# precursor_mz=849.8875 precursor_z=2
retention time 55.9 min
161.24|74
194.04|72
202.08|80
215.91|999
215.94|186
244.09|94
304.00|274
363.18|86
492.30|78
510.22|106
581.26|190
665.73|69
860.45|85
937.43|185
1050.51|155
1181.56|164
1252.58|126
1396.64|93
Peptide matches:
1. SNTGSAMLEQVAM[Oxidation]TDK (99%)
Formula: C67H115N19O28S2; Backbone bonds with an ion: 9 of 15; Protein match: Synapsin-1 (syn2b, A0A0R4IJU5); Organism: Danio rerio; Order not shown by the fragments: S1-N2, G4-S5, E9-V11, T14-K16
What each peak is:
161.24|74 "unassigned"
194.04|72 "unassigned"
202.08|80 "b2+"
215.91|999 "unassigned"
215.94|186 "unassigned"
244.09|94 "unassigned"
304.00|274 "unassigned"
363.18|86 "y3+"
492.30|78 "unassigned"
510.22|106 "y4+"
581.26|190 "y5+"
665.73|69 "unassigned"
860.45|85 "unassigned"
937.43|185 "y8+"
1050.51|155 "y9+"
1181.56|164 "y10+"
1252.58|126 "y11+"
1396.64|93 "y13+"

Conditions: The specimen is from Danio rerio. Sample conditions: material: photoreceptor outer segments (retina); genotype: bbs1 knockout; time: adult, 5 months; extract: sucrose gradient enriched outer segments. The digest was prepared with trypsin. Measured on Q Exactive HF (HCD).